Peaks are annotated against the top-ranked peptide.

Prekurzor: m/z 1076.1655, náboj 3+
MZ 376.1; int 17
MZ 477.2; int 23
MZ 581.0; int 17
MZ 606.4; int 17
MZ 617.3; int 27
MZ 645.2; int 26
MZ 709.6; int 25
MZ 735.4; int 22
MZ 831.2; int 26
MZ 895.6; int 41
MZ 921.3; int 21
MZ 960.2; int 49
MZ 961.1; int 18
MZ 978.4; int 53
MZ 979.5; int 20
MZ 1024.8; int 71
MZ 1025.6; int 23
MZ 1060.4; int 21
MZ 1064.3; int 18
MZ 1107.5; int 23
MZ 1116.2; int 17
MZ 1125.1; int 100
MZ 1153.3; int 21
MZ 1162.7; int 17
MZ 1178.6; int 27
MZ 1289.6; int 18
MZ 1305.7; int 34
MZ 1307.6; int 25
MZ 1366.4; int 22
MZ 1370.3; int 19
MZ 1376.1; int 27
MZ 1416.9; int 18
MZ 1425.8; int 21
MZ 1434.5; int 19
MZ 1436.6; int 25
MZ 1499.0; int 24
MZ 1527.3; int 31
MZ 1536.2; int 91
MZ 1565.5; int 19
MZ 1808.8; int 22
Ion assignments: 477.2 y2, 581.0 b6²⁺, 606.4 y3, 617.3 b3, 735.4 y4, 831.2 b11²⁺, 895.6 b12²⁺, 921.3 y6, 960.2 b13²⁺, 978.4 y7, 979.5 y7 M+1, 1024.8 b14²⁺, 1060.4 b15²⁺, 1107.5 y8, 1116.2 b16-H2O²⁺, 1125.1 b16²⁺, 1153.3 b17²⁺, 1178.6 y9, 1289.6 b7, 1305.7 y20²⁺, 1307.6 y10, 1370.3 y21²⁺, 1376.1 b21²⁺, 1425.8 y22-H2O²⁺ or b22²⁺, 1434.5 y22²⁺, 1436.6 y11, 1565.5 y12, 1808.8 y15
Match: [TMT6plex]-EEEGK[TMT6plex]EEEGGEEEEAEGGEEETK[TMT6plex]
Estimated confidence: 99%
Modified residues: a TMT 6/10/11-plex tag on the N-terminus, a TMT 6/10/11-plex tag on K5 and a TMT 6/10/11-plex tag on K23
Theoretical neutral mass: 3225.4777 Da
Error: -0.9 ppm
Share of listed intensity explained: 71%
Bonds covered: 16 of 22
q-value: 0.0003
Taxon: Homo sapiens
Measured neutral mass: 3225.475 Da
Order not fixed by the main ion series: G4-E6, G9-E11, G18-E19, T22-K23

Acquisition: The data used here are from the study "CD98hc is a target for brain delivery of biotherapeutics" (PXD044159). The sample was prepared from Homo sapiens. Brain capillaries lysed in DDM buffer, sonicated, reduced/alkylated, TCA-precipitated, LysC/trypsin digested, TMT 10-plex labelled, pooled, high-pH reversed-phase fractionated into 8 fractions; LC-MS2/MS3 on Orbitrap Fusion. Peptides were generated by digestion with trypsin. MS instrument: Orbitrap Fusion | fragmentation: CID. MS2 resolution: low (0.5 m/z tolerance).